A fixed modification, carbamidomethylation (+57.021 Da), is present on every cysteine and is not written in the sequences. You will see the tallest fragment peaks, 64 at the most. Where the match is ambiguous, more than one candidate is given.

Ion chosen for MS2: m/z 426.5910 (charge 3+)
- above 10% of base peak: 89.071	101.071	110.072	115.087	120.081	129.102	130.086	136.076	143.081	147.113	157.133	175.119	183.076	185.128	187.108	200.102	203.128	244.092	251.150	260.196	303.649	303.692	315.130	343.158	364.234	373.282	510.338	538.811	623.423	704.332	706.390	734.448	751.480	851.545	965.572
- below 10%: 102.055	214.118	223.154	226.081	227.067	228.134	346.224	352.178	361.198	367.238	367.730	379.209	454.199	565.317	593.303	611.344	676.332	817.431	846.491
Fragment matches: y1 +K at 147.113, y2 +L at 260.196, y3 +L at 373.282, y4 +H at 510.338, y5 +L at 623.423, y6 +Q at 751.480, y8 +DV at 965.572, b2 +LA at 185.128, y1-H2O at 129.102, y1-NH3 at 130.086, y6-NH3 at 734.448, y6-NH3++ at 367.730, y9-NH3++ at 538.811, a2 at 157.133, internal AQD at 315.130, internal QDV at 343.158, internal LHL at 364.234, internal QLH at 379.209, imm. Q at 101.071, imm. H at 110.072
Possible sequences:
1. LAQDVQLHLLK (99%)
Modifications: none
Precursor error: +0.7 ppm
Matched intensity: 54%
Bond coverage: 8 of 10
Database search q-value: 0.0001
Source protein: Insulinase family protein (IGS65_007540, A0AAX1K1J2)
Residues: 3-13
Taxon: Streptococcus mutans
Measured neutral mass: 1276.751 Da

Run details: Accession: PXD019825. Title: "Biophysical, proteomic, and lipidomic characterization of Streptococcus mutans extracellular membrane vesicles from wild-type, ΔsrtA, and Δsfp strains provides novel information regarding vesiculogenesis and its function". The biological source of the sample is Streptococcus mutans serotype C. Experimental condition: material: cytoplasmic membrane; medium: Terleckyj defined medium; genotype: wild type. The enzyme used for digestion was trypsin. Spectra from Q Exactive HF.